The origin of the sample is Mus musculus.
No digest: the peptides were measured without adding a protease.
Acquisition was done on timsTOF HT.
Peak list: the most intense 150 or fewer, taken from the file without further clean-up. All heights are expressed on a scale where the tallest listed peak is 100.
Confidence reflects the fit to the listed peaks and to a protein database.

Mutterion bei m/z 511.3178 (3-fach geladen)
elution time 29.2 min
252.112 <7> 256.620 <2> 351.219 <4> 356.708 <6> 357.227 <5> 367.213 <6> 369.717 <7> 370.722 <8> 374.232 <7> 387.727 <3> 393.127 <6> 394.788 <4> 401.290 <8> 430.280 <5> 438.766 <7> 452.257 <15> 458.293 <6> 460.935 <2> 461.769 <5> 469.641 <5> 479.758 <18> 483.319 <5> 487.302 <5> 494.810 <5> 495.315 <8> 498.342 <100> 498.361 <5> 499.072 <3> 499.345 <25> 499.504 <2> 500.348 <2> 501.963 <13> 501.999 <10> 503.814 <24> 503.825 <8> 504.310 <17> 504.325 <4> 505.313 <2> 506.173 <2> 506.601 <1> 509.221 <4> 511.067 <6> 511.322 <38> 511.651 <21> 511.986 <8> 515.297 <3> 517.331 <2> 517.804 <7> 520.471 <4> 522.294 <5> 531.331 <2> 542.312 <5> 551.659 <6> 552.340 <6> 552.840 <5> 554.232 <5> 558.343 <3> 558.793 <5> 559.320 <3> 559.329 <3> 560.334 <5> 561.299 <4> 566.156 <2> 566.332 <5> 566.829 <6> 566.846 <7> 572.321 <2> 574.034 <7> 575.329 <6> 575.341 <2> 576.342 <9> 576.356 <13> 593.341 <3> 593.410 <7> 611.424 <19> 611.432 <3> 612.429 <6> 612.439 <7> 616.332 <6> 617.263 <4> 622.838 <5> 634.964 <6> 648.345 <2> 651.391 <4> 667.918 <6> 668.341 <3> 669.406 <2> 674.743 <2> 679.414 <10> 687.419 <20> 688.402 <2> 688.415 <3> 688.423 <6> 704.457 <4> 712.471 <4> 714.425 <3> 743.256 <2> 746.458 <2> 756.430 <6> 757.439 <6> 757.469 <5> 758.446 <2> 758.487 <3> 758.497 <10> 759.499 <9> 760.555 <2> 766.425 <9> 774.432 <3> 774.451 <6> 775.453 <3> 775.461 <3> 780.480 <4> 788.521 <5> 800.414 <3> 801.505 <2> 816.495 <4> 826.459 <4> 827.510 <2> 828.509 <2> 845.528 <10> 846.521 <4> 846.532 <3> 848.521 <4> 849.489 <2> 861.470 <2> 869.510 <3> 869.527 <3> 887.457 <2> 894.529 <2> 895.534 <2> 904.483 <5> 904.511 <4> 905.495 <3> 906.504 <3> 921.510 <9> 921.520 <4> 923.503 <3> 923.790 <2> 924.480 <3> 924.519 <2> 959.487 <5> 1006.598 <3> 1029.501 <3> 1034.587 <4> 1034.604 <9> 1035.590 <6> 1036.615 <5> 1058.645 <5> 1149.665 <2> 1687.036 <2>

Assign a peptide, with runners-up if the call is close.
TVRTTKSFLPLLR
Match probability: 99%

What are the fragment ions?
401.29 = y3 +LLR, 498.34 = y4 +P, 611.42 = y5 +L, 758.50 = y6 +F, 845.53 = y7 +S, 357.23 = b3 +TVR, 559.32 = b5 +TT, 687.42 = b6 +K, 774.45 = b7 +S, 387.73 = b7^2+, 921.51 = b8 +F, 1034.60 = b9 +L, 517.80 = b9^2+, 566.33 = b10^2+ +P, 679.41 = b12^2+ +LL, 827.51 = y7-H2O, 669.41 = b6-H2O, 756.43 = b7-H2O, 904.48 = b8-NH3, 452.26 = b8-H2O^2+, 746.46 = a7, 487.30 = int RTTK, 499.35 = y4 isotope, 500.35 = y4 2nd isotope, 566.83 = b10^2+ isotope, 612.43 = y5 isotope, 688.42 = b6 isotope, 759.50 = y6 isotope, 775.45 = b7 isotope, 775.46 = b7 isotope, 828.51 = y7-H2O isotope, 846.53 = y7 isotope